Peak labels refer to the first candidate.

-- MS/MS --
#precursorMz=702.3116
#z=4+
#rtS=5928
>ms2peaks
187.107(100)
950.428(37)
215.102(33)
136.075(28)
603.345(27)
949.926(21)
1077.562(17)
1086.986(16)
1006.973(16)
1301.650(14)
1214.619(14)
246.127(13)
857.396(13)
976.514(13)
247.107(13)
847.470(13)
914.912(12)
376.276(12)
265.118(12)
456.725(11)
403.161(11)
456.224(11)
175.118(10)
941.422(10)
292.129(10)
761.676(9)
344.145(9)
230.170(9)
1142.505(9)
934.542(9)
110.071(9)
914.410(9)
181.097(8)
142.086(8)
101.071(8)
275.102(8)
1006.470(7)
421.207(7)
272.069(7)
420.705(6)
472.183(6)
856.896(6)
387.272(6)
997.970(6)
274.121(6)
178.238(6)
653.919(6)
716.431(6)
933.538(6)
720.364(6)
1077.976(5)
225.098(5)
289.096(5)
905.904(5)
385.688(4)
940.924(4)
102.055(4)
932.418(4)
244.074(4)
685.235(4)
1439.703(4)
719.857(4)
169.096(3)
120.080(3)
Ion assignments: {"175.118": "y1", "387.272": "y3", "603.345": "y5", "716.431": "y6", "847.470": "y7", "976.514": "y8", "1077.562": "y9", "1214.619": "y10", "1301.650": "y11", "719.857": "y12^2+", "856.896": "y14^2+", "914.410": "y15^2+", "949.926": "y16^2+", "1006.470": "y17^2+", "215.102": "b2", "344.145": "b3", "653.919": "b16^3+", "940.924": "y16-18^2+", "941.422": "y16-17^2+", "1077.976": "y18-17^2+", "187.107": "a2", "225.098": "int. HS", "246.127": "int. C[Carbamidomethyl]I-28", "274.121": "int. C[Carbamidomethyl]I", "289.096": "int. QC[Carbamidomethyl]", "292.129": "int. YQ", "101.071": "immonium Q", "102.055": "immonium E", "110.071": "immonium H", "136.075": "immonium Y", "720.364": "y12^2+ isotope", "914.912": "y15^2+ isotope", "950.428": "y16^2+ isotope", "1006.973": "y17^2+ isotope"}
Candidate: DVEYQC[Carbamidomethyl]IADNC[Carbamidomethyl]HSHTEMISEVLR (0.99)
PTMs: carbamidomethylation on C6 and carbamidomethylation on C11 | Formula: C115H180N34O42S3 | Error: +0.6 ppm | Backbone bonds with an ion: 16 of 22 | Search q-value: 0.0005 | Organism: Felis catus | Measured neutral mass: 2805.217 Da | Residues the ladder does not order: D1-V2, Y4-C6, N10-C11, S19-E20, V21-L22

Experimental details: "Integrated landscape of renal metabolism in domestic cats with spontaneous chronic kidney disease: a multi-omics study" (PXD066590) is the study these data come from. The specimen is from Felis catus. Experimental condition: material: kidney cortex. Digestion protease: trypsin. Acquired on Orbitrap Fusion Lumos.